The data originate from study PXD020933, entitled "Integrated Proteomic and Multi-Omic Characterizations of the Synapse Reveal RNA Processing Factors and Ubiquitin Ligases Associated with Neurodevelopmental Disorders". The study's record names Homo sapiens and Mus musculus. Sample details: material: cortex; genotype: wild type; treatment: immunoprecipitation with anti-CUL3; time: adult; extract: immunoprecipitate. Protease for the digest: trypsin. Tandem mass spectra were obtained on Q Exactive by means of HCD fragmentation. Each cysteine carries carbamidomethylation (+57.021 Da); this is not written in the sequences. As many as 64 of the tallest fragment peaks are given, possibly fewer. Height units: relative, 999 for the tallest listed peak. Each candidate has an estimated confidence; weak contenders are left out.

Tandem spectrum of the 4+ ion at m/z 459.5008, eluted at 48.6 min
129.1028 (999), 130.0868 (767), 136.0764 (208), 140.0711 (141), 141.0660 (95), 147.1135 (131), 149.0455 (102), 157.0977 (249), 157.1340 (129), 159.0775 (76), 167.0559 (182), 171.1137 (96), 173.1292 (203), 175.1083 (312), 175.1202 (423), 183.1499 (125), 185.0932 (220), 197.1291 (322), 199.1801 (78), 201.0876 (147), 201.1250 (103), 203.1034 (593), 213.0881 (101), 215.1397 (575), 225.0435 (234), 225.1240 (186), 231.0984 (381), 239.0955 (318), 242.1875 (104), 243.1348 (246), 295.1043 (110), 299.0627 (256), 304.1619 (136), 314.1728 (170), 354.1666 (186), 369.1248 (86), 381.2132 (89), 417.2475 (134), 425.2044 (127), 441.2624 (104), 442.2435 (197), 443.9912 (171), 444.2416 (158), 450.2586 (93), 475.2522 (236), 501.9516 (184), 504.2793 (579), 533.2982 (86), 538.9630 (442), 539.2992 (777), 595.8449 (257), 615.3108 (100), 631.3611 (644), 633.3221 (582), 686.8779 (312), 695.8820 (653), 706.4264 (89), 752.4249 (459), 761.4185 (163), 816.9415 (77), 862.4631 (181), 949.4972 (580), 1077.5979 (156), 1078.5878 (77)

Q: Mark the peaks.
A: 173.1292: internal-SL-CO, 175.1083: a2, 175.1202: y1, 185.0932: b2-H2O, 201.0876: internal-EA, 201.1250: internal-SL, 203.1034: b2, 213.0881: internal-TE-H2O, 215.1397: internal-EL-CO, 225.1240: internal-EL-H2O, 231.0984: internal-TE, 242.1875: internal-LK, 243.1348: internal-EL, 304.1619: y2, 314.1728: internal-LEA, 381.2132: y6++, 417.2475: y3, 475.2522: y8++, 501.9516: y13+++, 504.2793: y4, 539.2992: y9++, 595.8449: y10++, 615.3108: y5-H2O, 631.3611: y11++, 633.3221: y5, 686.8779: y12-H2O++, 695.8820: y12++, 752.4249: y13++, 761.4185: y6, 816.9415: y14++, 862.4631: y7, 949.4972: y8, 1077.5979: y9

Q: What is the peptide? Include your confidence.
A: TTELEALKSTKESLER
Assignment confidence: high

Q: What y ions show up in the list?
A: y1, y2, y3, y4, y5, y6, y7, y8, y9, y10, y11, y12, y13 and y14.

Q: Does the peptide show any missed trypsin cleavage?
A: The chain stayed uncut after K8 and K11, which makes 2.